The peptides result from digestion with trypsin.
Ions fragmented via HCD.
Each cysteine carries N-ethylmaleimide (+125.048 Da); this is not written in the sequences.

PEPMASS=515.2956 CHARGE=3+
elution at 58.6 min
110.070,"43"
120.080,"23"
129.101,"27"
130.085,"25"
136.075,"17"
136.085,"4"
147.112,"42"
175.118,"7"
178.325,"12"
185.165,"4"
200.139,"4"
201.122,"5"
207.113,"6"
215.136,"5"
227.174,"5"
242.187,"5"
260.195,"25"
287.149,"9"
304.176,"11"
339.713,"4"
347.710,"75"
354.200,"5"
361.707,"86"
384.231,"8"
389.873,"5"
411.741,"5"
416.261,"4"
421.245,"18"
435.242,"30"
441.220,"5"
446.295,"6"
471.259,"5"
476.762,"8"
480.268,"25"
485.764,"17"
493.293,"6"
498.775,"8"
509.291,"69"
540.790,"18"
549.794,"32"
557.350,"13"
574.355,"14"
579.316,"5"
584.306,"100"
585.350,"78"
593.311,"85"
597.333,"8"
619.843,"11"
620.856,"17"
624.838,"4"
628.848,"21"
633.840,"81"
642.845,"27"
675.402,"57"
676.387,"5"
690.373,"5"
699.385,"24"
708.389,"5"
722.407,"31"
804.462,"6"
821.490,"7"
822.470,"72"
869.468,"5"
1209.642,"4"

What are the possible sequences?
1. FRPIAHFTQSVLK: 0.99

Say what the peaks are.
110.070: immonium H
120.080: immonium F
129.101: y1-H2O
130.085: y1-NH3
147.112: y1
215.136: y4-NH3++
242.187: y2-H2O
260.195: y2
287.149: b2-NH3
304.176: b2
361.707: b6++
411.741: y7++
435.242: b7++
446.295: y4
471.259: y8-H2O++
476.762: b8-H2O++
480.268: y8++
485.764: b8++
509.291: parent-H2O+++
540.790: b9-H2O++
549.794: b9++
574.355: y5
584.306: b10-H2O++
585.350: b5
593.311: b10++
620.856: y11++
633.840: b11-H2O++
642.845: b11++
675.402: y6
699.385: b12++
722.407: b6
804.462: y7-H2O
822.470: y7
869.468: b7

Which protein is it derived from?
RHTO0S09e07800g1_1 (RHTO0S_09e07800g, A0A061B441, Rhodotorula toruloides), residues 587 to 599 (shared; other genes: 2).

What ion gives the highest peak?
The m/z 584.306 peak is b10-H2O++, meaning the first 10 residues (FRPIAHFTQS), charge 2+ after loss of water.